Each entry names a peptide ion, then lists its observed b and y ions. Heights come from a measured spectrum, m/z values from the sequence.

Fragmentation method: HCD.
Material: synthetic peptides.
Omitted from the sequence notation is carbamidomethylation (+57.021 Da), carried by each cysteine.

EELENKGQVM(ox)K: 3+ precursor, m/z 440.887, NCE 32
147.113	65	y1
294.148	35	y2
353.699	35	y6^2
393.217	50	y3
410.721	94	y7^2
475.242	81	y8^2
531.784	51	y9^2
578.297	100	y5
706.392	23	y6

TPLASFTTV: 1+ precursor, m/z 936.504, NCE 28
199.108	17	b2
219.134	10	y2
312.192	56	b3
320.182	11	y3
383.229	100	b4
467.250	6	y4
470.261	70	b5
554.282	10	y5
617.329	55	b6
625.319	9	y6
718.377	54	b7
738.403	4	y7
819.425	19	b8
835.456	16	y8

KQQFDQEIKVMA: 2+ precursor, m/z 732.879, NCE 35
221.095	38	y2
257.161	33	b2
320.164	7	y3
385.219	27	b3
448.259	32	y4
452.712	5	b7^2
532.288	10	b4
622.835	35	b10^2
647.315	39	b5
688.356	8	b11^2
775.373	26	b6
904.416	88	b7
1017.500	100	b8
1145.595	11	b9

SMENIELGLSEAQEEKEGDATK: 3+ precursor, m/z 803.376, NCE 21
147.113	1	y1
219.080	24	b2
248.160	1	y2
319.198	2	y3
348.122	12	b3
462.165	11	b4
491.246	1	y5
503.738	1	y9^2
567.767	1	y10^2
575.249	22	b5
603.286	2	y11^2
620.289	1	y6
667.807	3	y12^2
704.292	7	b6
711.323	15	y13^2
748.384	1	y7
767.865	10	y14^2
796.376	77	y15^2
817.376	7	b7
852.918	37	y16^2
874.398	2	b8
877.426	1	y8
917.439	100	y17^2
973.981	21	y18^2
987.482	1	b9
1006.469	1	y9
1031.003	33	y19^2
1045.465	1	b19^2
1074.514	1	b10
1095.524	47	y20^2
1134.527	1	y10
1161.044	1	y21^2
1205.564	1	y11
1334.607	1	y12
1421.639	1	y13

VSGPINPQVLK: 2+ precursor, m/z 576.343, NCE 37
147.113	41	y1
187.108	17	b2
260.197	20	y2
359.265	11	y3
454.782	26	y8^2
483.293	5	y9^2
584.377	100	y5
698.420	66	y6
793.420	5	b8
811.504	22	y7
908.556	14	y8
965.578	23	y9
1052.610	22	y10

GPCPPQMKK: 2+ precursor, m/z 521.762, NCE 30
147.113	11	y1
155.081	17	b2
275.208	2	y2
315.112	41	b3
444.725	10	y7^2
493.252	7	y8^2
631.360	10	y5
728.412	100	y6
768.317	3	b7
888.443	20	y7
896.412	3	b8

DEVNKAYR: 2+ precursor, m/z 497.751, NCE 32
175.119	15	y1
245.077	86	b2
326.182	16	y5^2
338.182	12	y2
344.145	13	b3
375.716	36	y6^2
409.219	47	y3
440.238	21	y7^2
537.314	35	y4
651.357	100	y5
657.320	3	b6
750.426	43	y6
820.384	2	b7

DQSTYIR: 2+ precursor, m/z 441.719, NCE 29
175.119	18	y1
244.093	22	b2
288.203	14	y2
331.125	2	b3
451.266	20	y3
552.314	24	y4
639.346	100	y5

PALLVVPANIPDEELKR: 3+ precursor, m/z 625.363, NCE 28
169.097	37	b2
175.119	6	y1
282.181	39	b3
337.695	2	y5^2
395.209	2	y6^2
395.265	26	b4
416.298	1	y3
443.735	61	y7^2
494.334	32	b5
500.277	5	y8^2
545.341	2	y4
557.299	4	y9^2
593.402	44	b6
641.344	90	y11^2
674.383	7	y5
690.878	40	y12^2
740.412	21	y13^2
761.492	6	b8
789.410	7	y6
796.954	15	y14^2
853.496	14	y15^2
875.535	30	b9
886.463	100	y7
889.015	7	y16^2
988.619	5	b10
999.547	5	y8
1113.590	4	y9
1184.627	2	y10
1281.680	15	y11
1380.748	2	y12

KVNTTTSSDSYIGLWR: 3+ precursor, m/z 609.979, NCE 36
175.119	14	y1
342.214	1	b3
361.198	10	y2
443.261	2	b4
474.282	8	y3
531.304	100	y4
544.309	3	b5
644.388	52	y5
732.389	3	b7
807.451	15	y6
819.421	1	b8
894.483	10	y7
934.448	11	b9
1009.510	4	y8
1021.480	11	b10
1184.543	4	b11

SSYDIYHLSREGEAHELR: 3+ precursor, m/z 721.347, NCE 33
175.071	10	b2
175.119	28	y1
288.203	23	y2
338.135	4	b3
453.162	34	b4
554.305	5	y4
592.294	26	y10^2
625.342	11	y5
648.836	36	y11^2
717.366	70	y12^2
798.898	100	y13^2
855.440	46	y14^2
912.953	64	y15^2
940.448	5	y8
994.485	35	y16^2
1038.001	7	y17^2

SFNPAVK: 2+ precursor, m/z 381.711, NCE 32
147.113	25	y1
207.639	5	y4^2
235.108	29	b2
246.181	45	y2
264.661	1	y5^2
317.218	21	y3
338.195	1	y6^2
349.151	3	b3
414.271	100	y4
446.203	1	b4
517.241	1	b5
528.314	57	y5
675.382	7	y6